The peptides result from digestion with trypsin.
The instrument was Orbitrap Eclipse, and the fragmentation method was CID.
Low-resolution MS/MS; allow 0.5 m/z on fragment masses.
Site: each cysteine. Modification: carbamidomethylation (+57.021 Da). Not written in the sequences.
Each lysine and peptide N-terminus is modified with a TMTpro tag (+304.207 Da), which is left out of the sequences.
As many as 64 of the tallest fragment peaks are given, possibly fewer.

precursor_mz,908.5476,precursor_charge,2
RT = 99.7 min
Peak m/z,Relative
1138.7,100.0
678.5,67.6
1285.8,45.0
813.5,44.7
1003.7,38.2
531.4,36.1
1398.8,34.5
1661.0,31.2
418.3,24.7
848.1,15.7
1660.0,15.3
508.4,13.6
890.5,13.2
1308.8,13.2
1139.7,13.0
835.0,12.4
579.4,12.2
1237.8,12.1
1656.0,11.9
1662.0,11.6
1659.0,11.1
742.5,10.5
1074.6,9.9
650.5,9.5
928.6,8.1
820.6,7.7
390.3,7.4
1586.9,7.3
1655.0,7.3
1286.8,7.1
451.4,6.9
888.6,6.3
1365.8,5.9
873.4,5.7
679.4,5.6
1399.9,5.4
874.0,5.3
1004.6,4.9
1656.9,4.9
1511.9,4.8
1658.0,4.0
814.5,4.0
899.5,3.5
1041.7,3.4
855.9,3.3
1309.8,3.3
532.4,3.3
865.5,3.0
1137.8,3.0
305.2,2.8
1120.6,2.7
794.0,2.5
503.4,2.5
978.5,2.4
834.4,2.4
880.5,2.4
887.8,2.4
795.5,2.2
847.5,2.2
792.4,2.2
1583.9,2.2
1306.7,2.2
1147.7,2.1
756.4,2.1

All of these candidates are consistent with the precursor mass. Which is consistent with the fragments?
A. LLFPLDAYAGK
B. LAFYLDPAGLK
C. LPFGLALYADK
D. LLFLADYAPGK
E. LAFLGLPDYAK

It's A: LLFPLDAYAGK.

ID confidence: secure, 99%
Fragment matches:
| m/z | ion |
|---|---|
| 451.4 | y1 |
| 508.4 | y2 |
| 579.4 | y3 |
| 742.5 | y4 |
| 813.5 | y5 |
| 928.6 | y6 |
| 1041.7 | y7 |
| 1138.7 | y8 |
| 1285.8 | y9 |
| 1398.8 | y10 |
| 418.3 | b1 |
| 531.4 | b2 |
| 678.5 | b3 |
| 888.6 | b5 |
| 1003.7 | b6 |
| 1074.6 | b7 |
| 1237.8 | b8 |
| 1308.8 | b9 |
| 1365.8 | b10 |
| 795.5 | y5-H2O |
| 1120.6 | y8-H2O |
| 390.3 | a1 |
| 503.4 | a2 |
| 650.5 | a3 |
| 899.5 | parent-H2O++ |
| 532.4 | b2 iso1 |
| 679.4 | b3 iso1 |
| 814.5 | y5 iso1 |
| 1004.6 | b6 iso1 |
| 1139.7 | y8 iso1 |
| 1286.8 | y9 iso1 |
| 1309.8 | b9 iso1 |
| 1399.9 | y10 iso1 |